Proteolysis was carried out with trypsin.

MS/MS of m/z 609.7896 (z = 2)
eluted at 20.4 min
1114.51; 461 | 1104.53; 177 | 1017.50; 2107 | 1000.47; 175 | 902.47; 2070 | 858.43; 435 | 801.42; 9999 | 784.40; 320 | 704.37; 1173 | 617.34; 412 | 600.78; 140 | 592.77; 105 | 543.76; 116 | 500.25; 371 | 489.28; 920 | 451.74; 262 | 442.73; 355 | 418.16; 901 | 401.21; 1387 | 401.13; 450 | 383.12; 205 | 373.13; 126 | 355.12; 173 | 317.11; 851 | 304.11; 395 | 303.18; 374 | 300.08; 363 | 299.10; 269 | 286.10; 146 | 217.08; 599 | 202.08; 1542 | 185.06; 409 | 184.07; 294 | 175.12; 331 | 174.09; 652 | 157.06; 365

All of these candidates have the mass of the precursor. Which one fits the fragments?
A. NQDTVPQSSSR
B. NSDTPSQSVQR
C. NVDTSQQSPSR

The answer is B. Matched b and y fragment ions: 2 for A, 14 for B and 2 for C.

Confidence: 99%
Identified fragments:
ion	m/z
y7	801.42
y9	1017.50
y8	902.47
b2	202.08
y7^2	401.21
y6	704.37
y4	489.28
b4	418.16
b3	317.11
a2	174.09
internal DT	217.08
b4-17	401.13
y5	617.34
b2-17	185.06
internal SDT	304.11
y2	303.18
y9-18^2	500.25
b3-17	300.08
y8-18^2	442.73
y1	175.12
y7-17	784.40
b2-18	184.07
b3-18	299.10
y8^2	451.74
y10	1104.53
y9-17	1000.47
internal SDT-18	286.10
p-18^2	600.78
y10-18^2	543.76